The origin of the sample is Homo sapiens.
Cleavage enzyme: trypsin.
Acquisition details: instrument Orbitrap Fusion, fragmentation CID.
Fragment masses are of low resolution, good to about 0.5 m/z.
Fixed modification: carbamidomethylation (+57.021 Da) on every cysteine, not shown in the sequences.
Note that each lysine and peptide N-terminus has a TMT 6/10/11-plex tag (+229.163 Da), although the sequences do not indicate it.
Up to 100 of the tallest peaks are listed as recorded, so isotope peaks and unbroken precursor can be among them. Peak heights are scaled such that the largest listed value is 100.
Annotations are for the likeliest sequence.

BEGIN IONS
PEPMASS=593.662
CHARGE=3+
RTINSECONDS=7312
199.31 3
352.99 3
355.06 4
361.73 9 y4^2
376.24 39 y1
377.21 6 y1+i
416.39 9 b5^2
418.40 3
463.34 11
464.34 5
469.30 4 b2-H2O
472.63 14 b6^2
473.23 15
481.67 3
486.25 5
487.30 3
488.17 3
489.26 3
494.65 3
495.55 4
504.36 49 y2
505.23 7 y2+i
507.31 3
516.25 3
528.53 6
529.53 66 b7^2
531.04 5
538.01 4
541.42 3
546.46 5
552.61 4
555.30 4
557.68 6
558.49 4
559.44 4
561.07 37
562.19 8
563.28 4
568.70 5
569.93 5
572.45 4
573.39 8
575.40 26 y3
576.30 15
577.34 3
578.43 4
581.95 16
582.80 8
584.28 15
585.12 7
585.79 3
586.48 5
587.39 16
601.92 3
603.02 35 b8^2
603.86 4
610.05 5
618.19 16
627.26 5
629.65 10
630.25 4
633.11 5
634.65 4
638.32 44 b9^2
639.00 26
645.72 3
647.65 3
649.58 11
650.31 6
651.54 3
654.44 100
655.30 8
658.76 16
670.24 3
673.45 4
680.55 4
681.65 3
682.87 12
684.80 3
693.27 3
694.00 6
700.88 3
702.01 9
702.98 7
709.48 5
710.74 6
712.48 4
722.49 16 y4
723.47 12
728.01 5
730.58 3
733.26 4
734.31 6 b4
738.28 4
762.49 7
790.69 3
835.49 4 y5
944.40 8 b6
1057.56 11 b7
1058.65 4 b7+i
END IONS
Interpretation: CPSCPLLFAQK, 0.99
Mods: only the fixed ones | Elemental formula: C74[13C]8H133N17[15N]2O20S2 | Share of listed intensity explained: 36% | Backbone bonds with an ion: 7 of 10 | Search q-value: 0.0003 | Measured neutral mass: 1777.964 Da | Residues the ladder does not order: C1-C4